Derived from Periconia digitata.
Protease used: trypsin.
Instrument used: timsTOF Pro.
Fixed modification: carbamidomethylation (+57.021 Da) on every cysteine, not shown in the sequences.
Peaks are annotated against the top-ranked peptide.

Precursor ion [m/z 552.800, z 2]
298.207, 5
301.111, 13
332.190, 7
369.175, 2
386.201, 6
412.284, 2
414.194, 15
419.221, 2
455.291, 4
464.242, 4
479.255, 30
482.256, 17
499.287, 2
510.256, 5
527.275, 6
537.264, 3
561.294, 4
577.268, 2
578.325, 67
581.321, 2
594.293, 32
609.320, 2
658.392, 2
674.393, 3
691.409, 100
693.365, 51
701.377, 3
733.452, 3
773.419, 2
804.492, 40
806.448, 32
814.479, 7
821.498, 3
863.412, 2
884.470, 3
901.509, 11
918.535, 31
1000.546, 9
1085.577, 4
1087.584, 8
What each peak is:
- 332.190: y3
- 479.255: y4
- 578.325: y5
- 691.409: y6
- 804.492: y7
- 918.535: y8
- 301.111: b3
- 414.194: b4
- 527.275: b5
- 773.419: b7
- 561.294: y5-NH3
- 901.509: y8-NH3
- 510.256: b5-NH3
- 609.320: b6-NH3
- 386.201: a4
- 499.287: a5
Call: DANLLVFANK
Confidence in the match: 99%
Modified residues: none
Elemental formula: C50H81N13O15
Matched intensity: 63%
Cleavages seen: 6 of 9
Species: Periconia digitata
Neutral mass: 1103.585 Da
Order not fixed by the main ion series: D1-A2, A8-K10